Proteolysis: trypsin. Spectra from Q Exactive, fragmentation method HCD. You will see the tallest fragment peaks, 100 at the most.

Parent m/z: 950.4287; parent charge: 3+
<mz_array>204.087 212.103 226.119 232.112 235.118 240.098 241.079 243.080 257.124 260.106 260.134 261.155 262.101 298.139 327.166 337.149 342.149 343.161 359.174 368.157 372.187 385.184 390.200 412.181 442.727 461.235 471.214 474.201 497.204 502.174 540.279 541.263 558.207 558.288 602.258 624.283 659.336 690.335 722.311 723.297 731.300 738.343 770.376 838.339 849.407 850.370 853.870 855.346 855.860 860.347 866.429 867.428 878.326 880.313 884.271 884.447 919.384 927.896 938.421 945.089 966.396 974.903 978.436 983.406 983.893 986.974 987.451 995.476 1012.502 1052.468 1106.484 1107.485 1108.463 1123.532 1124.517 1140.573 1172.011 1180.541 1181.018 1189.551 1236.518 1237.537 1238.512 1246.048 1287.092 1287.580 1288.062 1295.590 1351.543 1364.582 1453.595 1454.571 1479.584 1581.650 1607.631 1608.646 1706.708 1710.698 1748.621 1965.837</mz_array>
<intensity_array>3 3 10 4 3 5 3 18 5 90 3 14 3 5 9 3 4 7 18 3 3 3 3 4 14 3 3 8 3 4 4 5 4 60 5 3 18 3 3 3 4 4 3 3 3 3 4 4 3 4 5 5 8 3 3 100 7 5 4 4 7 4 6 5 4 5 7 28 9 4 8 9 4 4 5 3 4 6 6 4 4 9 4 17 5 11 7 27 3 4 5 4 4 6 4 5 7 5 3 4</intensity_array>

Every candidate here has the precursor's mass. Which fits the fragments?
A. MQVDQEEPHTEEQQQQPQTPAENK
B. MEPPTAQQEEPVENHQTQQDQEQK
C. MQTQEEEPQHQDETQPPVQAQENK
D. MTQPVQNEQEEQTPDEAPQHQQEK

MQVDQEEPHTEEQQQQPQTPAENK, option A.

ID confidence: high
Ion assignments: 226.119: int. QP, 232.112: a2+, 235.118: int. PH, 243.080: b2-NH3+, 257.124: int. QQ, 260.106: b2+, 261.155: y2+, 298.139: int. PAE, 327.166: int. PQT, 342.149: b3-NH3+, 343.161: int. QVD, 359.174: b3+, 368.157: int. HTE, 372.187: y3-H2O+, 385.184: int. QQQ, 390.200: y3+, 412.181: int. PAEN, 442.727: y8++, 461.235: y4+, 474.201: b4+, 502.174: int. DQEE, 540.279: y5-H2O+, 541.263: y5-NH3+, 558.288: y5+, 602.258: b5+, 659.336: y6+, 690.335: y12-NH3++, 722.311: int. PHTEEQ, 731.300: b6+, 770.376: y7-NH3+, 855.346: b14++, 860.347: b7+, 866.429: y8-H2O+, 867.428: y8-NH3+, 884.447: y8+, 919.384: b15++, 938.421: y16-NH3++, 974.903: b16-NH3++, 983.406: b16++, 995.476: y17++, 1012.502: y9+, 1123.532: y10-NH3+, 1124.517: y19++, 1140.573: y10+, 1237.537: y21-NH3++, 1246.048: y21++, 1287.092: y22-NH3++, 1295.590: y22++, 1453.595: b12+, 1581.650: b13+, 1965.837: b16+